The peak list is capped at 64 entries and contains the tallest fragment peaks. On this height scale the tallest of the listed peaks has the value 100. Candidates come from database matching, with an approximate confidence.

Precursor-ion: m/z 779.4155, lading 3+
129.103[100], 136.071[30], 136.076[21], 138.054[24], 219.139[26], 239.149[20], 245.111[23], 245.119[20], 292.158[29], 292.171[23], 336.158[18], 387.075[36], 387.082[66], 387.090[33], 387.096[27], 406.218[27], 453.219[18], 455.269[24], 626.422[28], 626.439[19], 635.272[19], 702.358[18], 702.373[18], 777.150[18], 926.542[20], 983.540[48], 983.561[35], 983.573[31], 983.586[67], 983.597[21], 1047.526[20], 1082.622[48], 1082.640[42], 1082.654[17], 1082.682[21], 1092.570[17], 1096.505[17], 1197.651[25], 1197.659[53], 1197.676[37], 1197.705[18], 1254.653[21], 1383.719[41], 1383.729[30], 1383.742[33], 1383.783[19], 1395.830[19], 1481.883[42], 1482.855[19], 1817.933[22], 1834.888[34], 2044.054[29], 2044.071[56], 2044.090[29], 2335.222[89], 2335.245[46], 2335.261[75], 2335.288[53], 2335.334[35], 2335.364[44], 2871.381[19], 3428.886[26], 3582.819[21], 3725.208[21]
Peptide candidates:
* YKNISFTVWDVGGQDKIRPL, 0.99
Calculated monoisotopic mass: 2335.2325 Da
Observed mass: 2335.225 Da
Residues the ladder does not order: Y1-K2, S5-T7, G13-D15, K16-L20
Ion assignments: 136.076 (immonium Y) | 292.171 (b2) | 406.218 (b3) | 455.269 (y8-NH3²⁺) | 626.439 (y5) | 926.542 (y8) | 983.561 (y9) | 1082.640 (y10) | 1197.659 (y11) | 1254.653 (b10) | 1383.742 (y12) | 1482.855 (y13) | 1817.933 (y16)

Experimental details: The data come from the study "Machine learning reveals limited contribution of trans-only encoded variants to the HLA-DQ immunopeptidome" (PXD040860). Sample organism: Homo sapiens. Sample conditions: run type: fraction series; strain: IHW09060; material: HLA-homozygous B lymphoblastoid cells; medium: RPMI with 15% fetal bovine serum and sodium pyruvate; extract: HLA-DQ-bound peptides (SPVL3 antibody affinity eluate); fraction: RP-HPLC fraction 24. No digest: the peptides were measured without adding a protease. Analysis was carried out on TripleTOF 5600.